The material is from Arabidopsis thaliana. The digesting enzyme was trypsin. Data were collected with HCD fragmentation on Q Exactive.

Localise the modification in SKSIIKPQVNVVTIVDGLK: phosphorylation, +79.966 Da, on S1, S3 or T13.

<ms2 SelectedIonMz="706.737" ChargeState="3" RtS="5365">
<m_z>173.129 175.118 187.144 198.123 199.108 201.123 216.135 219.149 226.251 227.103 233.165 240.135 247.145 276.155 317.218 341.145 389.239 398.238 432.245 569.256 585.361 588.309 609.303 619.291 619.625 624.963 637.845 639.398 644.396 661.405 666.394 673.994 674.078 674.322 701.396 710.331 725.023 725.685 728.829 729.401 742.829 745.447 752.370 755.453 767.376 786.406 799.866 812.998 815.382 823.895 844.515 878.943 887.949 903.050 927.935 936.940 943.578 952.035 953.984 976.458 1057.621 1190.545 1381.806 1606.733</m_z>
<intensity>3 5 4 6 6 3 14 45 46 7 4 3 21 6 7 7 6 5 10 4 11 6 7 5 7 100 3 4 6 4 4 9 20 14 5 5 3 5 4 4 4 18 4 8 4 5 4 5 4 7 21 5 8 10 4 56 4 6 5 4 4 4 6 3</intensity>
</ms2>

Ion evidence (b2 at 216.135 and y17++ at 952.035) fits S3, not S1. S3, not T13, is consistent with b5 at 609.303, y14++ at 755.453 and y8 at 844.515. S3 is the site: SKS[+79.9663]IIKPQVNVVTIVDGLK.

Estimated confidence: high, 98%
Peaks accounted for:
y8: 844.52
parent-H3PO4+++: 674.08
y7: 745.45
b2: 216.14
y4: 432.25
y17-H3PO4++: 903.05
y14++: 755.45
b5: 609.30
y3: 317.22
y17++: 952.04
y13: 1381.81
b2-NH3: 199.11
b10++: 588.31
y6: 644.40
b2-H2O: 198.12
b4-H3PO4: 398.24
y9: 943.58
y10: 1057.62
b13-NH3++: 729.40
b11++: 637.85